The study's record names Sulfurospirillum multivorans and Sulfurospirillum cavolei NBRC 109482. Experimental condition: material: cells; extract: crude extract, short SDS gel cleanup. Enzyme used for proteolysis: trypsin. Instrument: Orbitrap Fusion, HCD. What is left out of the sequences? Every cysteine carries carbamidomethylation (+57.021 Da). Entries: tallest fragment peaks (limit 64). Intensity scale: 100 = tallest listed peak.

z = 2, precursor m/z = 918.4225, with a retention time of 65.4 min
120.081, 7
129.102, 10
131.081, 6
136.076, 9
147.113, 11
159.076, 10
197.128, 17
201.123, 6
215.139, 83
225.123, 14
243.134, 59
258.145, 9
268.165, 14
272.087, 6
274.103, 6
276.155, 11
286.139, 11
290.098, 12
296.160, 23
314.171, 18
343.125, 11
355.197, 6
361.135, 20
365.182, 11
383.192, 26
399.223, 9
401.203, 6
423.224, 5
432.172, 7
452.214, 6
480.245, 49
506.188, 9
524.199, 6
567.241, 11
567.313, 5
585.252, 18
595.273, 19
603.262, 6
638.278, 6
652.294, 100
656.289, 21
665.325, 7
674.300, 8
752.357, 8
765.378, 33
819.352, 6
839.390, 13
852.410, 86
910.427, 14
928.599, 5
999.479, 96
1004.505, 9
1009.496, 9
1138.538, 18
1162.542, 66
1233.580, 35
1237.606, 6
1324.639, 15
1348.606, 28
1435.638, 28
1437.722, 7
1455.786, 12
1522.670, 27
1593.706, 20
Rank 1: ELASSDAYFSIGDGFEK
Probability correct: 0.99
Also possible: none in contention
Chemical formula: C82H118N18O30
Error: +2.4 ppm
Explained intensity: 81%
Cleavages seen: 15 of 16
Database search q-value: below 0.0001
Protein match: Manganese/zinc/iron chelate uptake transporter (MZT) family, periplasmic-binding protein (SMUL_0188, A0AA86DYA4)
Protein positions: 65-81
Species: Sulfurospirillum multivorans
Ion assignments:
  147.113 y1
  276.155 y2
  423.224 y3
  480.245 y4
  595.273 y5
  652.294 y6
  765.378 y7
  852.410 y8
  999.479 y9
  1162.542 y10
  1233.580 y11
  1348.606 y12
  1435.638 y13
  1522.670 y14
  1593.706 y15
  243.134 b2
  314.171 b3
  401.203 b4
  603.262 b6
  674.300 b7
  129.102 y1-H2O
  258.145 y2-H2O
  225.123 b2-H2O
  296.160 b3-H2O
  383.192 b4-H2O
  585.252 b6-H2O
  656.289 b7-H2O
  819.352 b8-H2O
  215.139 a2
  131.081 int AS-CO
  159.076 int AS
  201.123 int SI
  272.087 int SSD-H2O
  274.103 int SDA
  286.139 int IGD
  290.098 int SSD
  361.135 int ASSD
  120.081 imm(F)
  136.076 imm(Y)